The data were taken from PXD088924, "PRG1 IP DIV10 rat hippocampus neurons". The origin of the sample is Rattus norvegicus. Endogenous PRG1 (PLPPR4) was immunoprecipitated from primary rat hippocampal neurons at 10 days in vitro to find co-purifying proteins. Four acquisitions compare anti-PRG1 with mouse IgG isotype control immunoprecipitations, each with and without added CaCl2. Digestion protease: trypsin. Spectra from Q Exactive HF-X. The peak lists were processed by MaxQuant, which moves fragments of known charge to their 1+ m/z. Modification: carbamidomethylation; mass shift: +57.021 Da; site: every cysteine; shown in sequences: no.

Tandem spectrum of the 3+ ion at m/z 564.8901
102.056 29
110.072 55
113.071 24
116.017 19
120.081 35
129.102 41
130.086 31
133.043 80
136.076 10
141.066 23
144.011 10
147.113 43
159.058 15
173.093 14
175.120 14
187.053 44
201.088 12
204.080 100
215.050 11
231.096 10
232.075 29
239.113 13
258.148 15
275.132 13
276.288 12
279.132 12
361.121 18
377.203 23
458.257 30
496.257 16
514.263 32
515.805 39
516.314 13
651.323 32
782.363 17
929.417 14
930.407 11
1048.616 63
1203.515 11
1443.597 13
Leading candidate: CAEENCFMHHTEK
Match probability: 99%
Competing matches: none close
PTMs: only the fixed ones
Formula: C68H101N21O24S3
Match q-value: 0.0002
Protein: Complement C3 (C3, Q2UVX4)
Observed mass: 1691.648 Da
Order not fixed by the main ion series: C1-A2, N5-C6, T11-E12
Explained peaks: 147.11 = y1; 377.20 = y3; 514.26 = y4; 651.32 = y5; 782.36 = y6; 929.42 = y7; 1203.52 = y9; 232.08 = b2; 361.12 = b3; 129.10 = y1-H2O; 130.09 = y1-NH3; 258.15 = y2-H2O; 496.26 = y4-H2O; 1443.60 = y11-H2O; 133.04 = a1; 204.08 = a2; 173.09 = internal AE-CO; 201.09 = internal AE; 231.10 = internal TE; 239.11 = internal HT; 102.06 = Imm-E; 110.07 = Imm-H; 120.08 = Imm-F